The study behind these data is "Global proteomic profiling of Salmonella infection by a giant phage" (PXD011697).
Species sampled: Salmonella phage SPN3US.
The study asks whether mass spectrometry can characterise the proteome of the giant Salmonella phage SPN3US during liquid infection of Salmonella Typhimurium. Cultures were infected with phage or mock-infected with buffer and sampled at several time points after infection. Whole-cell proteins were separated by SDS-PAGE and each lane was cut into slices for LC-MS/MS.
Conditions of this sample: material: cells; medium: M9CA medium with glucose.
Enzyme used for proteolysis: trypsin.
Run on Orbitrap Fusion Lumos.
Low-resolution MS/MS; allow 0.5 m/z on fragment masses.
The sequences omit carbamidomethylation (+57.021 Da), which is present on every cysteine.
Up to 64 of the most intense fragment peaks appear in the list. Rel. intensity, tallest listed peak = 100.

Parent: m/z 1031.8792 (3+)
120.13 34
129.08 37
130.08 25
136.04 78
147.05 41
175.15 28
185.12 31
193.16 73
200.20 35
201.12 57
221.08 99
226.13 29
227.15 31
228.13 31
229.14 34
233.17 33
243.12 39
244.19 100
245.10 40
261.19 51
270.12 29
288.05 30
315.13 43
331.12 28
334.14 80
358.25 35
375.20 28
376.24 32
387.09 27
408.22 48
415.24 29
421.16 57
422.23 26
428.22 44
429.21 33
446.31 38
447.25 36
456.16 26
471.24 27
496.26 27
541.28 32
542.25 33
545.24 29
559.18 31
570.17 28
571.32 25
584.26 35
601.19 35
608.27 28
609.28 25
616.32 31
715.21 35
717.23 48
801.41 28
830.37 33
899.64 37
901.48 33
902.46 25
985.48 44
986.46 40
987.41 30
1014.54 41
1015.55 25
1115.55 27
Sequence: no peptide assigned